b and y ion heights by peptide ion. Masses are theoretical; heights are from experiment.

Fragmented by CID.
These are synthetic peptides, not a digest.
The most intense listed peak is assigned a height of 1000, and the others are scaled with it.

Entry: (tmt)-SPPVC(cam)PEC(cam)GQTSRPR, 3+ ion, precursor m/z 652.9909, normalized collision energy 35
mz = 258.16 | height = 20 | ann = y4²⁺
mz = 272.17 | height = 90 | ann = y2
mz = 317.20 | height = 180 | ann = b1
mz = 372.71 | height = 10 | ann = y6²⁺
mz = 401.22 | height = 30 | ann = y7²⁺
mz = 414.26 | height = 20 | ann = b2
mz = 428.27 | height = 10 | ann = y3
mz = 481.24 | height = 480 | ann = y8²⁺
mz = 515.30 | height = 50 | ann = y4
mz = 545.76 | height = 20 | ann = y9²⁺
mz = 594.28 | height = 210 | ann = y10²⁺
mz = 610.38 | height = 340 | ann = b4
mz = 616.35 | height = 140 | ann = y5
mz = 674.30 | height = 60 | ann = y11²⁺
mz = 723.83 | height = 20 | ann = y12²⁺
mz = 744.41 | height = 20 | ann = y6
mz = 770.41 | height = 310 | ann = b5
mz = 772.36 | height = 150 | ann = y13²⁺
mz = 801.43 | height = 50 | ann = y7
mz = 820.89 | height = 1000 | ann = y14²⁺
mz = 843.40 | height = 220 | ann = b13²⁺
mz = 891.93 | height = 80 | ann = b14²⁺
mz = 961.46 | height = 50 | ann = y8
mz = 996.50 | height = 130 | ann = b7
mz = 1156.53 | height = 10 | ann = b8
mz = 1187.56 | height = 30 | ann = y10

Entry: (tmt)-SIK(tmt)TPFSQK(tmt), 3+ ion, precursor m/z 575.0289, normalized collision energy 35
mz = 188.64 | height = 30 | ann = y1²⁺
mz = 317.20 | height = 150 | ann = b1
mz = 376.28 | height = 310 | ann = y1
mz = 394.28 | height = 450 | ann = b3²⁺
mz = 418.25 | height = 60 | ann = y5²⁺
mz = 444.80 | height = 1000 | ann = b4²⁺
mz = 468.77 | height = 20 | ann = y6²⁺
mz = 493.33 | height = 40 | ann = b5²⁺
mz = 504.33 | height = 170 | ann = y2
mz = 566.86 | height = 60 | ann = b6²⁺
mz = 591.37 | height = 490 | ann = y3
mz = 610.38 | height = 160 | ann = b7²⁺
mz = 647.40 | height = 410 | ann = y7²⁺
mz = 674.41 | height = 270 | ann = b8²⁺
mz = 703.94 | height = 230 | ann = y8²⁺
mz = 738.43 | height = 200 | ann = y4
mz = 787.54 | height = 90 | ann = b3
mz = 835.49 | height = 760 | ann = y5
mz = 888.59 | height = 90 | ann = b4
mz = 936.54 | height = 160 | ann = y6
mz = 1132.71 | height = 20 | ann = b6
mz = 1219.75 | height = 10 | ann = b7
mz = 1347.80 | height = 10 | ann = b8

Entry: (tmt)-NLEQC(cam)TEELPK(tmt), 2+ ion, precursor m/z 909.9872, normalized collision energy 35
mz = 344.21 | height = 120 | ann = b1
mz = 376.28 | height = 150 | ann = y1
mz = 457.30 | height = 120 | ann = b2
mz = 473.33 | height = 1000 | ann = y2
mz = 586.34 | height = 490 | ann = b3
mz = 714.40 | height = 220 | ann = b4
mz = 715.46 | height = 180 | ann = y4
mz = 844.50 | height = 110 | ann = y5
mz = 874.43 | height = 120 | ann = b5
mz = 945.55 | height = 120 | ann = y6
mz = 975.48 | height = 90 | ann = b6
mz = 1104.52 | height = 280 | ann = b7
mz = 1105.58 | height = 190 | ann = y7
mz = 1233.63 | height = 910 | ann = y8
mz = 1346.65 | height = 900 | ann = b9
mz = 1362.68 | height = 120 | ann = y9
mz = 1443.70 | height = 20 | ann = b10
mz = 1475.76 | height = 80 | ann = y10

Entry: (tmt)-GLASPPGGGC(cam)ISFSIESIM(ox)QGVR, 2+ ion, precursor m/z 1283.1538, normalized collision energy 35
mz = 400.28 | height = 143 | ann = b2
mz = 471.31 | height = 286 | ann = b3
mz = 558.34 | height = 857 | ann = b4
mz = 806.42 | height = 286 | ann = y7
mz = 1004.48 | height = 1000 | ann = y19²⁺
mz = 1048.00 | height = 143 | ann = y20²⁺
mz = 1135.58 | height = 143 | ann = y10
mz = 1196.63 | height = 286 | ann = b11
mz = 1369.68 | height = 143 | ann = y12
mz = 1430.73 | height = 143 | ann = b13
mz = 1759.89 | height = 286 | ann = b16
mz = 1846.92 | height = 286 | ann = b17
mz = 1910.91 | height = 143 | ann = y18

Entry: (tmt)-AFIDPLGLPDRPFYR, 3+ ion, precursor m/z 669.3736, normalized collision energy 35
mz = 301.21 | height = 50 | ann = b1
mz = 338.18 | height = 10 | ann = y2
mz = 369.71 | height = 180 | ann = y5²⁺
mz = 448.28 | height = 80 | ann = b2
mz = 475.75 | height = 50 | ann = y7²⁺
mz = 532.29 | height = 20 | ann = y8²⁺
mz = 560.80 | height = 30 | ann = y9²⁺
mz = 561.36 | height = 120 | ann = b3
mz = 582.30 | height = 190 | ann = y4
mz = 617.34 | height = 30 | ann = y10²⁺
mz = 676.39 | height = 1000 | ann = b4
mz = 712.91 | height = 30 | ann = b11²⁺
mz = 723.38 | height = 10 | ann = y12²⁺
mz = 738.40 | height = 210 | ann = y5
mz = 773.44 | height = 10 | ann = b5
mz = 779.92 | height = 10 | ann = y13²⁺
mz = 834.97 | height = 20 | ann = b13²⁺
mz = 853.43 | height = 40 | ann = y6
mz = 886.52 | height = 10 | ann = b6
mz = 916.50 | height = 100 | ann = b14²⁺
mz = 943.55 | height = 50 | ann = b7
mz = 950.48 | height = 40 | ann = y7
mz = 1056.63 | height = 30 | ann = b8
mz = 1268.71 | height = 40 | ann = b10

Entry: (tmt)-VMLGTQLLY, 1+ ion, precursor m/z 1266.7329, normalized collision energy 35
mz = 460.28 | height = 90 | ann = b2
mz = 573.36 | height = 200 | ann = b3
mz = 630.38 | height = 140 | ann = b4
mz = 731.43 | height = 200 | ann = b5
mz = 807.46 | height = 10 | ann = y7
mz = 859.49 | height = 760 | ann = b6
mz = 938.50 | height = 40 | ann = y8
mz = 972.57 | height = 940 | ann = b7
mz = 1085.66 | height = 1000 | ann = b8

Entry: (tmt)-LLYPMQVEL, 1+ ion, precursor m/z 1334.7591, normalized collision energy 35
mz = 456.34 | height = 290 | ann = b2
mz = 619.31 | height = 1000 | ann = y5
mz = 716.36 | height = 260 | ann = y6
mz = 847.49 | height = 190 | ann = b5
mz = 879.43 | height = 180 | ann = y7
mz = 975.55 | height = 690 | ann = b6
mz = 992.51 | height = 40 | ann = y8
mz = 1074.62 | height = 910 | ann = b7
mz = 1203.66 | height = 860 | ann = b8